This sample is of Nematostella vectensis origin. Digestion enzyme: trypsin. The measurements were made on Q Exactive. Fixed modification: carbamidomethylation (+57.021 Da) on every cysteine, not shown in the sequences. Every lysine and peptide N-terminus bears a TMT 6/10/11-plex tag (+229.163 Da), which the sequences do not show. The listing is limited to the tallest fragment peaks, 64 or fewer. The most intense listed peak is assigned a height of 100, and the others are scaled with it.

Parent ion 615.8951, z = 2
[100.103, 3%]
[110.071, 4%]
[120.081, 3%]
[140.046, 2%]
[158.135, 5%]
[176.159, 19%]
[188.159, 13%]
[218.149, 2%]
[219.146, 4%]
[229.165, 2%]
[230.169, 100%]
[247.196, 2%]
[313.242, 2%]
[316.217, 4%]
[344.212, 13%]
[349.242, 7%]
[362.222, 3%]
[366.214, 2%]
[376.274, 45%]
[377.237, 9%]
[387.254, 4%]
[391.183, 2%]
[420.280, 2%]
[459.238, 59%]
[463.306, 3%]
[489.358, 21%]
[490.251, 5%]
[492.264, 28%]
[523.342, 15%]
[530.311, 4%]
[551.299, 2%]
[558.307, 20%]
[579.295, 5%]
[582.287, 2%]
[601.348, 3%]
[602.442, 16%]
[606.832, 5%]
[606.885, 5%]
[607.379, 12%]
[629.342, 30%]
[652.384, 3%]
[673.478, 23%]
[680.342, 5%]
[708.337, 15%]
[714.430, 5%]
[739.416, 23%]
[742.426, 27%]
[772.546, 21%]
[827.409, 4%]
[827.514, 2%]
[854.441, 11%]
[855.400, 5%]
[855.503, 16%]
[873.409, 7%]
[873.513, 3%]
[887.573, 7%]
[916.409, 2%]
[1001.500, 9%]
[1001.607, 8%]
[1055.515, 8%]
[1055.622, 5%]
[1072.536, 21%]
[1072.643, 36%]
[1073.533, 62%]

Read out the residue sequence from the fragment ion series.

Precursor: m/z 615.8951; charge: 2+; neutral mass: 1229.776 Da.

Here is the y series, read from the C-terminus and starting from water plus a proton (19.018):
y1 376.274: +357.256 = K(+229.16)
y2 489.358: +113.084 = L/I
y3 602.442: +113.084 = L/I
y4 673.478: +71.036 = A
y5 772.546: +99.068 = V
y6 887.573: +115.027 = D
From the last y ion to the intact peptide (MH+): 343.21 = N with the terminal +229.16

Reading from the N-terminal end, the b series starts at a proton (1.007):
b1 344.212: +343.205 = N with the terminal +229.16
b2 459.238: +115.026 = D
b3 558.307: +99.069 = V
b4 629.342: +71.035 = A
b5 742.426: +113.084 = L/I
b6 855.503: +113.077 = L/I
From the last b ion to the whole peptide (MH+ - H2O): 357.27 = K(+229.16)

The peptide in the match is NDVALLK, at 1229.775 Da by calculation. The steps do not tell L from I, so the letters chosen there are not shown by the ladders.

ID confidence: 99%
Peaks accounted for:
230.169 whole tag
316.217 a1
344.212 b1
376.274 y1
459.238 b2
489.358 y2
530.311 a3
558.307 b3
601.348 a4
602.442 y3
606.885 parent-H2O²⁺
607.379 parent-NH3²⁺
629.342 b4
673.478 y4
714.430 a5
742.426 b5
772.546 y5
827.514 a6
855.503 b6
887.573 y6